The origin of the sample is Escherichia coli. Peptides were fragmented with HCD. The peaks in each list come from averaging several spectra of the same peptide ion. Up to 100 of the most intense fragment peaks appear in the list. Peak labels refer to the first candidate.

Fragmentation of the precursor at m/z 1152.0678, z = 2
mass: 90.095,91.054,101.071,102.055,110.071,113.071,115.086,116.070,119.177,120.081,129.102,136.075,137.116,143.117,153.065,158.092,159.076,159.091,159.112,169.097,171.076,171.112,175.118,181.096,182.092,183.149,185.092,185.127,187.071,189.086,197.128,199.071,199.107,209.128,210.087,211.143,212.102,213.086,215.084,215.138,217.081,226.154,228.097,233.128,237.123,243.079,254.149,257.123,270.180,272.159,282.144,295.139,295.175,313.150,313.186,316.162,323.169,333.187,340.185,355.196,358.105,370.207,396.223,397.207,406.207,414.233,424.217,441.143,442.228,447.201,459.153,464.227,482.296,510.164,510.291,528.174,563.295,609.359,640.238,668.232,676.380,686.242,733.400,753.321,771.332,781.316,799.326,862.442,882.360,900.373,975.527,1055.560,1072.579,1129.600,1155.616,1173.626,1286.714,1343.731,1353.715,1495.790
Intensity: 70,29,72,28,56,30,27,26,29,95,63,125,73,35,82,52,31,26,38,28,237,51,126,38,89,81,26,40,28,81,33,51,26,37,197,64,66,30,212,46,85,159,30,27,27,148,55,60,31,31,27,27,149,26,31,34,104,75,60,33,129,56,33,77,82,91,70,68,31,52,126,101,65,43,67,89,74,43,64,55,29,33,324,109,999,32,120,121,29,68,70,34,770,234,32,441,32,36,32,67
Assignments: 1072.579 = y10, 1173.626 = y11, 733.400 = y7, 175.118 = y1, 862.442 = y8, 464.227 = y4, 397.207 = int(PLEG), 333.187 = y3, 563.295 = y5, 975.527 = y9, 510.291 = int(PLEGL), 340.185 = int(PLE), 254.149 = int(GLT-H2O), 447.201 = y4-NH3, 158.092 = y1-NH3, 609.359 = int(PLEGLV), 1343.731 = y13, 316.162 = y3-NH3, 1055.560 = y10-NH3, 1286.714 = y12, 1155.616 = y11-H2O, 272.159 = int(GLT), 270.180 = int(GLV), 676.380 = y6, 102.055 = imm E
Likeliest peptide: NGK(+8.01)CVDTSM(+15.99)GLTPLEGLVMGTR
Reliability: 0.99
PTMs: a heavy SILAC label on K3 and oxidation on M9
Molecular formula: C88[13C]6H163N25[15N]2O33S3
Calculated mass: 2302.1211 Da
Share of listed intensity explained: 32%
From protein: Acetate kinase (ackA, P0A6A3)
Protein positions: 222-243
Stretches of unproven order: N1-M9, G20-T21